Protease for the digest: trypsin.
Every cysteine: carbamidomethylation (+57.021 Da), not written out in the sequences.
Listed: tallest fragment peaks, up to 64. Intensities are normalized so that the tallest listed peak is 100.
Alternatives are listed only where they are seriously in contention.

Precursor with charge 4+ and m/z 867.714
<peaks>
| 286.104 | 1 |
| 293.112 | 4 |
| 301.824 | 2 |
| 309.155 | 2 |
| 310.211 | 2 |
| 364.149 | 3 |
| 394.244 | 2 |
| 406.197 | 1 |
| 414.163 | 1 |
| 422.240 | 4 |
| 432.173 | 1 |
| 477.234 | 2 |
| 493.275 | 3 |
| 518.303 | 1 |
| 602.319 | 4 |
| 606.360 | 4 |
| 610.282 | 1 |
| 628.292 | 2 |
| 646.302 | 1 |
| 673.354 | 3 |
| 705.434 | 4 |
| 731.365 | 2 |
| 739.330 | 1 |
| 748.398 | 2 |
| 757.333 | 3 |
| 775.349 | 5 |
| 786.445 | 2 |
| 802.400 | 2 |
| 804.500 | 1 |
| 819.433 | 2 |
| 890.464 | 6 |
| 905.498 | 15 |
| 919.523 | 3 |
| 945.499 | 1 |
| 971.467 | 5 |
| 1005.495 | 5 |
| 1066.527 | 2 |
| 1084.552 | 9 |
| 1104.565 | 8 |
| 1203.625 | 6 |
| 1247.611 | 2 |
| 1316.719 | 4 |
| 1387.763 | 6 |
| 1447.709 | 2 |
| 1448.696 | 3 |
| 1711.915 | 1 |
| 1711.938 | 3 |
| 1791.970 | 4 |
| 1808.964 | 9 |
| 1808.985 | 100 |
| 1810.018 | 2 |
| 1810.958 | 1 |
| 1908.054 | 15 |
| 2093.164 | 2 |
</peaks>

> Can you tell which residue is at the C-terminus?
Arginine, symbol R.

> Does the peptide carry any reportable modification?
None to report.

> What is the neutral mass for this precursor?
It is 3466.827 Da, since (m/z − 1.00728) × 4 gives that value.

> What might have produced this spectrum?
SSEGATLEPVIYEAIVPPNIALVVDAATENTKR
P(correct): 99%

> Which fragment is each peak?
286.104 b3-H2O
293.112 int(YE)
309.155 int(PPN)
310.211 int(PVI)
364.149 int(YEA)
406.197 int(IYE)
414.163 b5-H2O
422.240 int(PPNI)
432.173 b5
477.234 int(IYEA)
493.275 int(PPNIA)
518.303 y4
602.319 y11++
606.360 int(PPNIAL)
628.292 b7-H2O
646.302 b7
673.354 int(PVIYEA)
731.365 y6-NH3
748.398 y6
757.333 b8-H2O
775.349 b8
802.400 y7-NH3
819.433 y7
890.464 y8
971.467 b10
1005.495 y9
1066.527 b11-H2O
1084.552 b11
1104.565 y10
1203.625 y11
1247.611 b12
1316.719 y12
1387.763 y13
1447.709 b14
1711.938 y16
1791.970 y17-NH3
1808.985 y17
1908.054 y18

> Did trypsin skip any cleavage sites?
Uncut after K32; total 1.

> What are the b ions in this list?
b5, b7, b8, b10, b11, b12 and b14.

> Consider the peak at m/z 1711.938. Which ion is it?
m/z 1711.938, ion y16, the last 16 residues (PNIALVVDAATENTKR), charge 1+.

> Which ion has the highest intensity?
m/z 1808.985: y17, the last 17 residues (PPNIALVVDAATENTKR), charge 1+.